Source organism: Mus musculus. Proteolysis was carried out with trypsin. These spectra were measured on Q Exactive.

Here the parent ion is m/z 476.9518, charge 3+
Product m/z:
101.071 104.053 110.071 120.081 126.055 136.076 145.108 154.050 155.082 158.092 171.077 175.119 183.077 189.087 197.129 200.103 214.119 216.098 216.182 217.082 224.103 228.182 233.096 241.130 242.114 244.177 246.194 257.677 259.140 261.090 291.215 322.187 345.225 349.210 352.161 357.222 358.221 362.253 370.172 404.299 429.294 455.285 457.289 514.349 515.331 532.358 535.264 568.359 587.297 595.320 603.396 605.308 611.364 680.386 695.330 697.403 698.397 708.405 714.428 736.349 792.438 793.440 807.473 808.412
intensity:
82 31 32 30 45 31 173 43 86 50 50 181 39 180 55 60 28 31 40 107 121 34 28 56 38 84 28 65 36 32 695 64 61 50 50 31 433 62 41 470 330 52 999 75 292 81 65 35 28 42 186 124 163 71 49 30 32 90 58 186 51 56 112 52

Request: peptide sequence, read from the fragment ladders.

From precursor m/z 476.9518 and charge 3+, the neutral mass comes to 1427.834 Da.

Beginning at water plus a proton (19.018), read the y ions from the C-terminus:
y1 291.215: +272.197 = K(+144.10)
y2 404.299: +113.084 = L/I
y3 532.358: +128.059 = Q
y4 603.396: +71.038 = A
Interval from the last y ion to the full peptide (MH+): 825.44 = residues not identified by this step

Stepping through the b ions from the N-terminus, beginning from a proton (1.007):
b1 244.177: +243.170 = V with the terminal +144.10
b2 358.221: +114.044 = N
b3 457.289: +99.068 = V
b5 611.364: +154.075 = a gap that fits G + P (order open)
b6 698.397: +87.033 = S

From b 698.397, y 603.396 and the neutral mass: 128.06 = Q

From these steps alone: [iTRAQ4plex]-VNV<gap 154.075>SQAQLK[iTRAQ4plex]. L = Leu or Ile.

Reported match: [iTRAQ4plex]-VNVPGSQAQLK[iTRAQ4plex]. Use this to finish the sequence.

154.075: PG, 154.074 by calculation
The peptide's calculated mass is 1427.834 Da.

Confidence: very strong
Interpreted peaks:
- y1+, 291.215
- y2+, 404.299
- y3+, 532.358
- y4+, 603.396
- b1+, 244.177
- b2+, 358.221
- b3+, 457.289
- b5+, 611.364
- b6+, 698.397
- y3-H2O+, 514.349
- y3-NH3+, 515.331
- y5-NH3+, 714.428
- b6-H2O+, 680.386
- a1+, 216.182
- a3+, 429.294
- internal-PG, 155.082
- internal-VP, 197.129
- internal-QA, 200.103
- internal-NV, 214.119
- internal-SQ, 216.098
- internal-PGS-H2O, 224.103
- internal-PGS, 242.114
- internal-PGSQ, 370.172
- imm. Q, 101.071
- tag ion, 145.108